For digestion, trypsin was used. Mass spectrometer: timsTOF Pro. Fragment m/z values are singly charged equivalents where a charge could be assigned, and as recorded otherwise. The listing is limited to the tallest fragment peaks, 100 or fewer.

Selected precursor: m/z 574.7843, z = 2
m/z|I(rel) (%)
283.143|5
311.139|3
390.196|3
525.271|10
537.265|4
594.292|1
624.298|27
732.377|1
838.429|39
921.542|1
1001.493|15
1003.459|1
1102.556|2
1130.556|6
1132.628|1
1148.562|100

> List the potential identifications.
1. FYK(hib)SFGGEK, fairly confident, 90%

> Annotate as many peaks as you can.
- 1148.562: prec
- 838.429: y7
- 624.298: y6
- 1001.493: y8
- 525.271: b3
- 283.143: a2
- 537.265: y5
- 311.139: b2
- 390.196: y4
- 594.292: b4-H2O

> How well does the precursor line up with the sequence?
Using the theoretical m/z of 574.7848, one obtains an error of -0.8 ppm.

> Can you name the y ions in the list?
y4, y5, y6, y7 and y8.